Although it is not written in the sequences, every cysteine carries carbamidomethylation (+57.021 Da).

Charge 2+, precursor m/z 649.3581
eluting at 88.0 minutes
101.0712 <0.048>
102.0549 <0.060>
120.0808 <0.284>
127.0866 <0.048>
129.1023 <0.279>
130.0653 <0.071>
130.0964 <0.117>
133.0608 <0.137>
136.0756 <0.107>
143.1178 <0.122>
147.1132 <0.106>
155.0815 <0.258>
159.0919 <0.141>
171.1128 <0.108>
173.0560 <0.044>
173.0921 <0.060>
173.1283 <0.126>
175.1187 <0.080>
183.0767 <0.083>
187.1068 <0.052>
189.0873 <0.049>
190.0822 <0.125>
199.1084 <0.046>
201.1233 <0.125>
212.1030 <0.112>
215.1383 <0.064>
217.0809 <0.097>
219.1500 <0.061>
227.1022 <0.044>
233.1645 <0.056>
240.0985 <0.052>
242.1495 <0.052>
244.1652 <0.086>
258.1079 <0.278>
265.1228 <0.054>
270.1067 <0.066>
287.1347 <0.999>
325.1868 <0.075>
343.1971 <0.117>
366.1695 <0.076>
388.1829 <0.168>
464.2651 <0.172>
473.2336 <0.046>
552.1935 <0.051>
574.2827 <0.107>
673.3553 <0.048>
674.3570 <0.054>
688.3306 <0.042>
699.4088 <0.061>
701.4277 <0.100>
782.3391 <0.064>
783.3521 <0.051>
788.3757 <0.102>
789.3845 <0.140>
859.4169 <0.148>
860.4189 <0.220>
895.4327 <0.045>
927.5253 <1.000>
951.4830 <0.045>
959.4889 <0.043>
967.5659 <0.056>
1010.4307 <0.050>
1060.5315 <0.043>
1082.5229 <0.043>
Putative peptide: EAGLPETALGIAR (confidence 0.45); EAGLPETALGLAR (confidence 0.45)
The I/L forms fit the peaks equally well.
Observed mass: 1296.702 Da
Fragment matches under the best match:
y1	175.1187
y7	701.4277
y9	927.5253
y9++	464.2651
b3	258.1079
b2-H2O	183.0767
b3-H2O	240.0985
a1	102.0549
a2	173.0921
internal AGL	242.1495
internal TALG	343.1971
Probably co-isolated: LKEGTGILATVADVTDNPK [z=3] - y1 147.1132, y2 244.1652, y4 473.2336, y5 574.2827, y7 788.3757, y8 859.4169

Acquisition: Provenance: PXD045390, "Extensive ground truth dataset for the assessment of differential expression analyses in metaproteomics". The enzyme used for digestion was trypsin. The instrument was Orbitrap Exploris 480, and the fragmentation method was HCD.